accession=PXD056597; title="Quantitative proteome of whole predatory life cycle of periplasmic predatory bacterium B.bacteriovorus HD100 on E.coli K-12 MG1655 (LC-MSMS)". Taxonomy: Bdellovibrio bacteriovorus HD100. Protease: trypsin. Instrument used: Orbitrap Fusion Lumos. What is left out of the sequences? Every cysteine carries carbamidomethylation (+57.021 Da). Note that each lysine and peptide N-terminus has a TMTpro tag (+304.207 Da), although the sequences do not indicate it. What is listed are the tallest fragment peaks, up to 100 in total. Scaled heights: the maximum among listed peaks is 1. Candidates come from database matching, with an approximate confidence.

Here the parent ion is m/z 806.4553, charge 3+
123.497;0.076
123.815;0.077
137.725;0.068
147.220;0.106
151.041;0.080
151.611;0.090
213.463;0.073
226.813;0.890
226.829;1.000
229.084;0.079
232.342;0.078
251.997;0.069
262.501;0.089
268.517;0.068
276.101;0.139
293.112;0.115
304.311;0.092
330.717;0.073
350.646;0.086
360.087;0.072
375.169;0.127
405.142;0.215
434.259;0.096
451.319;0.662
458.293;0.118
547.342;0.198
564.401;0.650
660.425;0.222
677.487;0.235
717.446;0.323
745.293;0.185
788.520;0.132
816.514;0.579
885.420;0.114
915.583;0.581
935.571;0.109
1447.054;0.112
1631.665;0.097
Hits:
1. ELLGVVM[+15.9949]QEYEEIIK [0.99]
Molecular formula: C97[13C]14H183N19[15N]4O33S; Monoisotopic mass: 2416.3420 Da; Error: +0.8 ppm; Share of listed intensity explained: 54%; Cleavages seen: 10 of 14; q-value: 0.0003; Protein's organism: Bdellovibrio bacteriovorus; Order taken from the database: M7-Y10
Labelled peaks: 276.101 internal-M[+15.9949]Q, 293.112 internal-EY, 375.169 internal-VM[+15.9949]Q, 405.142 internal-M[+15.9949]QE, 434.259 b1, 451.319 y1, 547.342 b2, 564.401 y2, 660.425 b3, 677.487 y3, 717.446 b4, 788.520 y4-H2O, 816.514 b5, 915.583 b6, 935.571 y5